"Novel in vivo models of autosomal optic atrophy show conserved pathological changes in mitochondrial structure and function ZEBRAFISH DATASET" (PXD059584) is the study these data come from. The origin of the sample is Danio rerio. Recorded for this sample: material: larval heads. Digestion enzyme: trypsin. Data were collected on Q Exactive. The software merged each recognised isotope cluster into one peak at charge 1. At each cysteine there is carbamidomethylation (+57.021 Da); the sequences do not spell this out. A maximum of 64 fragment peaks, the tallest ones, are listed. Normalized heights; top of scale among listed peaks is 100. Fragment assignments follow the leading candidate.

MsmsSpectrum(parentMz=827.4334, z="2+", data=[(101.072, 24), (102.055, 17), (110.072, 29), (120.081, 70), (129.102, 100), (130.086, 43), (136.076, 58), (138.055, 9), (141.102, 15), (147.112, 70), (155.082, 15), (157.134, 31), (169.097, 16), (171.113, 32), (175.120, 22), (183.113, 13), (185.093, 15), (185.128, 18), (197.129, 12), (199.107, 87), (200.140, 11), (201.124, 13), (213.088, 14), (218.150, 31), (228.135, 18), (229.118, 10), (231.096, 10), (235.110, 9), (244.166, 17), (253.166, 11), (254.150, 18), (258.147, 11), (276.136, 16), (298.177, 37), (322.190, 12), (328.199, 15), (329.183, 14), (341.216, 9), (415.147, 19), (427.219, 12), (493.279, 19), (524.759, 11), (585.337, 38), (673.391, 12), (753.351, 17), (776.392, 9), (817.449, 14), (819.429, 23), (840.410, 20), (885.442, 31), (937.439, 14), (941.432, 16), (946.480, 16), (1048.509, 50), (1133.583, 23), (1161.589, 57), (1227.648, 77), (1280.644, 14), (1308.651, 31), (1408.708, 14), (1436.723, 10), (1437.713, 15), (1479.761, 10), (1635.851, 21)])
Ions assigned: {"147.112": "y(1) +K", "218.150": "y(2) +A", "493.279": "y(4) +FQ", "585.337": "b(5)", "885.442": "b(8) +GNE", "1048.509": "b(9) +Y", "524.759": "b(9)^2", "1161.589": "b(10) +L", "1308.651": "b(11) +F", "1436.723": "b(12) +Q", "129.102": "y(1)-H2O", "130.086": "y(1)-NH3", "200.140": "y(2)-H2O", "201.124": "y(2)-NH3", "328.199": "y(3)-H2O", "329.183": "y(3)-NH3", "253.166": "b(2)-NH3", "101.072": "immonium Q", "102.055": "immonium E", "120.081": "immonium F", "136.076": "immonium Y"}
Possible identities:
1. LRVTDGNEYLFQAK (confidence 99%)
Modified residues: none
Precursor mass error: +0.0 ppm
Backbone bonds with an ion: 7 of 13
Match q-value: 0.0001
Protein match: Spectrin beta chain (sptbn1, A0AB13A3L2)
Residues: 2181-2194
Measured neutral mass: 1652.852 Da
Order taken from the database: L1-D5, G6-E8